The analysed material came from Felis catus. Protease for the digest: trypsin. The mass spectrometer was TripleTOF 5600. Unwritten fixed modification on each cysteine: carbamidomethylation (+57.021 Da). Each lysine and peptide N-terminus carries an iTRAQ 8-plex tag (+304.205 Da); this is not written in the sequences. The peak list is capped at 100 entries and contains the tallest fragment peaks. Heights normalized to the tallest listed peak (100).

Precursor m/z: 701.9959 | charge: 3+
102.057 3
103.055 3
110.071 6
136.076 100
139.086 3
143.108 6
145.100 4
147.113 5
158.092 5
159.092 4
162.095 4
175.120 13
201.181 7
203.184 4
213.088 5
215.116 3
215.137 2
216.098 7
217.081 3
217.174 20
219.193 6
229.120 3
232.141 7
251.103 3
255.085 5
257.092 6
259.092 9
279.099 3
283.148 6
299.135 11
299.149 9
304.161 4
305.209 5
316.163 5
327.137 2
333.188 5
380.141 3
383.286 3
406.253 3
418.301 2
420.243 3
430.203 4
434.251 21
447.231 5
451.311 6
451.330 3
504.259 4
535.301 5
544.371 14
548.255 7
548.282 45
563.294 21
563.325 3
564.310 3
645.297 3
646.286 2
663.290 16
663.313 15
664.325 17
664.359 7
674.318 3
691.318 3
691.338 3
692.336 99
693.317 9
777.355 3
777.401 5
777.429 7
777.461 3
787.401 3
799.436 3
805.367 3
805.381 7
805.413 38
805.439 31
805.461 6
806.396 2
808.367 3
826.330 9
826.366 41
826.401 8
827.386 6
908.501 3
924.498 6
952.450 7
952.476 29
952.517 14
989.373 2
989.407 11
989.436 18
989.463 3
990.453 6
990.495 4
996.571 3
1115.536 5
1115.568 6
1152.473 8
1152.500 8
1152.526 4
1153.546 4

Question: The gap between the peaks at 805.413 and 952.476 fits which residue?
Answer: The spacing comes out at 147.063. That corresponds to phenylalanine (F), residue mass 147.068.

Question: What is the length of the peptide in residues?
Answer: Peptide length = 14 residues.

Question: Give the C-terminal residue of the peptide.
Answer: It is arginine (R).

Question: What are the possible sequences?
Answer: EEEIFYYYDTNTGR - 0.99

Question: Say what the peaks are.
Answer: 102.057 = Imm-E, 136.076 = Imm-Y, 158.092 = y1-NH3, 175.120 = y1, 215.116 = y2-NH3, 216.098 = int TN, 217.081 = int DT, 232.141 = y2, 251.103 = int YD-CO, 259.092 = int EE, 279.099 = int YD, 316.163 = y3-NH3, 327.137 = int YY, 333.188 = y3, 406.253 = a1, 430.203 = y4-NH3, 434.251 = b1, 447.231 = y4, 535.301 = a2, 548.282 = y5, 563.294 = b2, 645.297 = y6-H2O, 646.286 = y6-NH3, 663.313 = y6, 674.318 = b3-H2O, 692.336 = b3, 777.429 = a4, 787.401 = b4-H2O, 805.413 = b4, 808.367 = y7-H2O, 826.366 = y7, 924.498 = a5, 952.476 = b5, 989.436 = y8, 1115.568 = b6, 1152.500 = y9

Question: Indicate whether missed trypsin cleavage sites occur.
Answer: No missed sites.